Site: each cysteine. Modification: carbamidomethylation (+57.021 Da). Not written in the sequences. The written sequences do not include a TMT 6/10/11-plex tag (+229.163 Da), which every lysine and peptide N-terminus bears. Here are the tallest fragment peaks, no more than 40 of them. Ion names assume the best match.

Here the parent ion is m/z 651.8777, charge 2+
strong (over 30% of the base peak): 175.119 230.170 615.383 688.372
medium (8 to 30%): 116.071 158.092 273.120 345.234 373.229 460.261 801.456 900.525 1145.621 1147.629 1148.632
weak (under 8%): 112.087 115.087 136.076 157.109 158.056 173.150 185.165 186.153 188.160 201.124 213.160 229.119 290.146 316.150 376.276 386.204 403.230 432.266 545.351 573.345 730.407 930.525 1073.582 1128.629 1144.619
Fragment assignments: y1 (175.119), y2 (290.146), y3 (403.230), y5 (615.383), y6 (730.407), y8 (930.525), b1 (373.229), b2 (460.261), b3 (573.345), b4 (688.372), b5 (801.456), b6 (900.525), b8 (1128.629), y1-H2O (157.109), y1-NH3 (158.092), y2-NH3 (273.120), y3-NH3 (386.204), a1 (345.234), a2 (432.266), a3 (545.351), internal LV-CO (185.165), internal SI (201.124), internal LV (213.160), internal ID (229.119), internal SID (316.150), immonium R-NH3 (112.087), cleaved tag (230.170)
Assignment: E[Methyl]SIDLVLDR
Conf.: 0.90
Next best: none in contention
Calculated mass: 1301.7394 Da
Matched intensity: 86%
Cleavages seen: 8 of 8
Protein: Tubulin alpha-8 chain (Tuba8, Q9JJZ2)
Residues: 113-121
Protein's organism: Mus musculus
Order taken from the database: none

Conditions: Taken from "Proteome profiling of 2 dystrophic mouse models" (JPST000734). This one is from Mus musculus. The enzyme used for digestion was trypsin. Fragmentation was carried out by HCD, with Q Exactive as the instrument.